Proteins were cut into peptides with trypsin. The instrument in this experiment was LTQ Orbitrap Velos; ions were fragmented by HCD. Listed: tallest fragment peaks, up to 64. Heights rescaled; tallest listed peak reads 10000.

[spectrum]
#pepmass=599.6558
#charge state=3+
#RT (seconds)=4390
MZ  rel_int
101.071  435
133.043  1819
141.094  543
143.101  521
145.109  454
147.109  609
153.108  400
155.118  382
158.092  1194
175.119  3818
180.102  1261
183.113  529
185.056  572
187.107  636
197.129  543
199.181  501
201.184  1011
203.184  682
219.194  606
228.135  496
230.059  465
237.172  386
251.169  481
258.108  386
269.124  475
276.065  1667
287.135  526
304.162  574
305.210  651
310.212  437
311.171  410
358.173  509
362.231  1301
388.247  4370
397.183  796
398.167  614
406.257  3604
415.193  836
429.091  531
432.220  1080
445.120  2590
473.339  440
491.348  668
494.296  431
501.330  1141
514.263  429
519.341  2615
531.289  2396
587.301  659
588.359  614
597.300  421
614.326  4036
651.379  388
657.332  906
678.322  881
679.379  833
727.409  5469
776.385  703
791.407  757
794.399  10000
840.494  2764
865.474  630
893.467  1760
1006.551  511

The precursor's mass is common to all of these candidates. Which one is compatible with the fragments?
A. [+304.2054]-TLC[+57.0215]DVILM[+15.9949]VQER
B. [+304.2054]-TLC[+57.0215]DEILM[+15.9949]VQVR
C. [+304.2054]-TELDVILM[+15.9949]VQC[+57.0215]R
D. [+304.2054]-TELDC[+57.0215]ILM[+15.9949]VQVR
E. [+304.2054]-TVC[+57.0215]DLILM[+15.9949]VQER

A: [+304.2054]-TLC[+57.0215]DVILM[+15.9949]VQER.

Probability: 99%
Peaks accounted for: 101.071 = Q immonium, 133.043 = C(cam) immonium, 158.092 = y1-NH3, 175.119 = y1, 228.135 = internal VQ, 258.108 = internal QE, 276.065 = internal C[+57.0215]D, 287.135 = y2-NH3, 304.162 = y2, 305.210 = intact tag, 406.257 = b1, 415.193 = y3-NH3, 432.220 = y3, 491.348 = a2, 501.330 = b2-H2O, 514.263 = y4-NH3, 519.341 = b2, 531.289 = y4, 614.326 = y5-CH4SO, 651.379 = a3, 678.322 = y5, 679.379 = b3, 727.409 = y6-CH4SO, 776.385 = b4-H2O, 791.407 = y6, 794.399 = b4, 840.494 = y7-CH4SO, 865.474 = a5, 893.467 = b5, 1006.551 = b6